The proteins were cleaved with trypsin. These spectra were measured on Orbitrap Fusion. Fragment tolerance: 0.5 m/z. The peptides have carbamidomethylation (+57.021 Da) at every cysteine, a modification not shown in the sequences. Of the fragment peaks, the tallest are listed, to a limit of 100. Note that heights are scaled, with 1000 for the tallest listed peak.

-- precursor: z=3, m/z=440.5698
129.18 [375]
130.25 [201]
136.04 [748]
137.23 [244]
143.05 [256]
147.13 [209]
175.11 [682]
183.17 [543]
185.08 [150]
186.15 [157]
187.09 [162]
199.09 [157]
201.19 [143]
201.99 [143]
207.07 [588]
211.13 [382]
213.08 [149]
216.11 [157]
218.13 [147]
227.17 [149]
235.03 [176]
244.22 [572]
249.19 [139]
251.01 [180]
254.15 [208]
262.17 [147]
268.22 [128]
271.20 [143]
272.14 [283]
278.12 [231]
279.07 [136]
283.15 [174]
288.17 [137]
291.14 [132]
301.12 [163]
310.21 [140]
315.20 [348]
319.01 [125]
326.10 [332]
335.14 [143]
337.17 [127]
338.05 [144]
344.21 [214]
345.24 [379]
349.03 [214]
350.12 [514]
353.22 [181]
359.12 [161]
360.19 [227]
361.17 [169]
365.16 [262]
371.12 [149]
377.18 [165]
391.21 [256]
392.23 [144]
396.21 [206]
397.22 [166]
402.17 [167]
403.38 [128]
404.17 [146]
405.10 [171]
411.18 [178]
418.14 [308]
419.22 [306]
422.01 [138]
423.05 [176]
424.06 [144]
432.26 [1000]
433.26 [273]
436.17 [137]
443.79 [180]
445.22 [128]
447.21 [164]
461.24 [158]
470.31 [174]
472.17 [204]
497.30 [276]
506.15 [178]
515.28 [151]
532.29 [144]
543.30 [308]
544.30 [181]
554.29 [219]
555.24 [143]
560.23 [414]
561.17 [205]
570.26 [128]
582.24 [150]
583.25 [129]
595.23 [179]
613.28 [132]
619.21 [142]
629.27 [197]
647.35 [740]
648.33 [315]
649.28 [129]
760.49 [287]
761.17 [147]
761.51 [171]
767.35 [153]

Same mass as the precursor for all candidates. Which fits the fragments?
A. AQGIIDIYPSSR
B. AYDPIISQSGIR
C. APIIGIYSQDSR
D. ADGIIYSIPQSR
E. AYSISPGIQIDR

B fits best. Matched b and y ions: 6 for A, 11 for B, 3 for C, 7 for D and 6 for E.

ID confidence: firm
Ions assigned: 136.04 = immonium Y; 175.11 = y(1); 207.07 = a(2); 235.03 = b(2); 271.20 = y(2)-17; 288.17 = y(2); 337.17 = b(6)^2; 345.24 = y(3); 350.12 = b(3); 432.26 = y(4); 433.26 = y(4) iso1; 447.21 = b(4); 543.30 = y(10)^2; 560.23 = b(5) or y(5); 647.35 = y(6); 648.33 = y(6) iso1; 760.49 = y(7) or b(7)